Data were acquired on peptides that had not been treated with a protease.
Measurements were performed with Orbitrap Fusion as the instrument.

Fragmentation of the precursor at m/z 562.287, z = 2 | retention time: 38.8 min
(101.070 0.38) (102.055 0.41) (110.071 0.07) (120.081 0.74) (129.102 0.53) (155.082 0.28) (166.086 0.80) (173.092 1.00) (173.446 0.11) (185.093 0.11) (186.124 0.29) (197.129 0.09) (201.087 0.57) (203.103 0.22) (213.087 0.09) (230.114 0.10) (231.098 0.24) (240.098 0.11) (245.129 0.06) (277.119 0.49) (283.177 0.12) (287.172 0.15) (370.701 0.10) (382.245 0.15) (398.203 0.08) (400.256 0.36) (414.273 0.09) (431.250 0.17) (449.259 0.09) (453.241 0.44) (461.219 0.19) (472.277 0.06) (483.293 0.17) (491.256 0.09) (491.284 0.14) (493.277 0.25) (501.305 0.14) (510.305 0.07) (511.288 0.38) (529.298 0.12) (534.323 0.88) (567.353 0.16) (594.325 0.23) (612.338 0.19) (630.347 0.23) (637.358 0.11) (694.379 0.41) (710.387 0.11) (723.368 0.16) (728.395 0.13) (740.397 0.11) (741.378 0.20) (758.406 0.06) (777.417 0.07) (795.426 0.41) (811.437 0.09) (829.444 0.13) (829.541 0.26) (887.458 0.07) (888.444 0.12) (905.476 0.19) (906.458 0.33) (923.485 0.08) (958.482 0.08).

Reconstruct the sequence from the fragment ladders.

The precursor at m/z 562.287, charge 2+, has a neutral mass of 1122.559 Da.

From a start of water plus a proton (19.018), the y ions read from the C-terminal end:
y1 166.086: +147.068 = F
y ion 637.358: +471.272 = an unresolved gap
y ion 694.379: +57.021 = G
y ion 795.426: +101.047 = T
y ion 923.485: +128.059 = Q
MH+ - last y ion: 200.08 = perhaps A + E, or C + P (order unknown)

In the b series, reading runs from the N-terminus and begins at a proton (1.007):
b2 201.087: +200.080 = perhaps A + E, or C + P (order unknown)
b ion 728.395: +527.308 = an unresolved gap
b ion 829.444: +101.049 = T
b ion 958.482: +129.038 = E
Gap from the last b ion to MH+ - H2O: 147.07 = F

The complement of y 637.358 lies 241.18 from b 728.395: perhaps K + L/I (order unknown)

The steps fix <gap 200.080>QTG<gap 241.18>TEF, where a mass stands for residues that they leave open.

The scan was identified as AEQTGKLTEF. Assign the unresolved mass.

200.080 = AE (calculated 200.080)
241.18 = KL (calculated 241.179)
Calculated mass 1122.556 Da; observed 1122.559 Da.

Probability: 99%
Peaks accounted for:
  101.070 immonium Q
  102.055 immonium E
  120.081 immonium F
  166.086 y1
  173.092 a2
  186.124 GK internal
  201.087 b2
  203.103 TE-CO internal
  213.087 TE-H2O internal
  230.114 QT internal
  231.098 TE internal
  277.119 y2-H2O
  287.172 TGK internal
  400.256 TGKL internal
  453.241 y8-H2O 2+
  472.277 KLTE internal
  491.256 y4-H2O
  637.358 y5
  694.379 y6
  710.387 b7-H2O
  728.395 b7
  777.417 y7-H2O
  795.426 y7
  811.437 b8-H2O
  829.444 b8
  905.476 y8-H2O
  906.458 y8-NH3
  923.485 y8
  958.482 b9